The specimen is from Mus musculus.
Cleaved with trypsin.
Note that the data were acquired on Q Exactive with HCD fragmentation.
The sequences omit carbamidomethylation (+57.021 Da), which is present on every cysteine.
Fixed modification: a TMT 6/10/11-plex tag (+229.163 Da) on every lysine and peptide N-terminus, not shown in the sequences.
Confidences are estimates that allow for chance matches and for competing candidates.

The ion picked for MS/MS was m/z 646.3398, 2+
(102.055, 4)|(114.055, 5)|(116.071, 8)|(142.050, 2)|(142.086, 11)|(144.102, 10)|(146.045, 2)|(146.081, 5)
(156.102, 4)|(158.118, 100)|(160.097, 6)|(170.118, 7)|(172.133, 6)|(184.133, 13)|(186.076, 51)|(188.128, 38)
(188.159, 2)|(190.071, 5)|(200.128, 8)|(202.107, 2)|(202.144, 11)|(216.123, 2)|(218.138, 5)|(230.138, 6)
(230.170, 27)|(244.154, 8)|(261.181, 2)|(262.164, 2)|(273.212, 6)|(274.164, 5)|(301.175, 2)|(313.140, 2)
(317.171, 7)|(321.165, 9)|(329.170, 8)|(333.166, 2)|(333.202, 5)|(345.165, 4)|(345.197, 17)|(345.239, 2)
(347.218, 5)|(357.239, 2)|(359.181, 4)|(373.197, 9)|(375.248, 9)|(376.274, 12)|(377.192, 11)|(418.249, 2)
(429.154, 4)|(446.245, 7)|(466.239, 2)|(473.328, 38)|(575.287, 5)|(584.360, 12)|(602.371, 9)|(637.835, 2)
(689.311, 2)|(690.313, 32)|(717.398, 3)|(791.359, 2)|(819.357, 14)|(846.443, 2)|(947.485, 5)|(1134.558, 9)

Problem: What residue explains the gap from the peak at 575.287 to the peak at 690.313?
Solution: The gap amounts to 115.026; the matching residue is aspartate (D) at residue mass 115.027.

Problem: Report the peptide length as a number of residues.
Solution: It has 7 residues.

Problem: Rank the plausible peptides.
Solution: DTEDEPK
Chance of being right: 99%

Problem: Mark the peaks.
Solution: 376.274 = y1 +K; 473.328 = y2 +P; 602.371 = y3 +E; 717.398 = y4 +D; 846.443 = y5 +E; 947.485 = y6 +T; 345.197 = b1 +D; 446.245 = b2 +T; 575.287 = b3 +E; 690.313 = b4 +D; 819.357 = b5 +E; 584.360 = y3-H2O; 418.249 = a2; 791.359 = a5; 637.835 = prec-NH3++; 102.055 = immonium E; 230.170 = cleaved tag

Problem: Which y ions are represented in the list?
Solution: y1, y2, y3, y4, y5 and y6.